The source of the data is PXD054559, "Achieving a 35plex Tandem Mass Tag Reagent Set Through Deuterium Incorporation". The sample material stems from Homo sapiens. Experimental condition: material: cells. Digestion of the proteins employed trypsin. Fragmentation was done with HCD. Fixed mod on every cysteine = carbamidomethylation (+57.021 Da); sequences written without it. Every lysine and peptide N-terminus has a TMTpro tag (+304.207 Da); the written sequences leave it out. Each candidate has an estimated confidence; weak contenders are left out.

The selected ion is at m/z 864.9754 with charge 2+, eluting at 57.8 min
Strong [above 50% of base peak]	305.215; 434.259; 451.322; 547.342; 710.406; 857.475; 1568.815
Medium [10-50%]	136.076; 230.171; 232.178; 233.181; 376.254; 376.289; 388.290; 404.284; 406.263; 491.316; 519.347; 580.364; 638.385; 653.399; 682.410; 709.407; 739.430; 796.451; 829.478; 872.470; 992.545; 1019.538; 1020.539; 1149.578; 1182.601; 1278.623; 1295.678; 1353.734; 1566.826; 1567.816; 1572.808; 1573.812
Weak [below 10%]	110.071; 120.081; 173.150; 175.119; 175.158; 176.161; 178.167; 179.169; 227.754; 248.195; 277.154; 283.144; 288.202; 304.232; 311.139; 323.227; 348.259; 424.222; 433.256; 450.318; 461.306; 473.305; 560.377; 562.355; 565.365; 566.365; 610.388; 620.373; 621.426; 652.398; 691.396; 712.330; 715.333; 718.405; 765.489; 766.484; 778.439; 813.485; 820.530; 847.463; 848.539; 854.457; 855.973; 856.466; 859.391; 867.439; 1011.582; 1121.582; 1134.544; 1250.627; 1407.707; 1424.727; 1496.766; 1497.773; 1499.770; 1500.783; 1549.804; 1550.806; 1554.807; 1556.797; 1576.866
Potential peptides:
1) ELYFYEEK [0.99]
Chemical formula: C70[13C]14H123N11[15N]4O23
Share of listed intensity explained: 57%
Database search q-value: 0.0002
From protein: Transcription initiation factor TFIID subunit 6 (TAF6, P49848)
Annotation:
ion	m/z
immonium F	120.081
immonium Y	136.076
internal-LY	277.154
internal-YF-28	283.144
intact tag	305.215
internal-YF	311.139
a1	406.263
internal-LYF	424.222
b1	434.259
y1	451.322
a2	519.347
b2	547.342
y2-18	562.355
y2	580.364
a3	682.410
y3-18	691.396
y3	709.407
b3	710.406
a4	829.478
y4-18	854.457
precursor-18^2+	855.973
precursor-17^2+	856.466
b4	857.475
y4	872.470
a5	992.545
y5	1019.538
b5	1020.539
a6	1121.582
b6	1149.578
y6	1182.601
a7	1250.627
b7	1278.623
y7	1295.678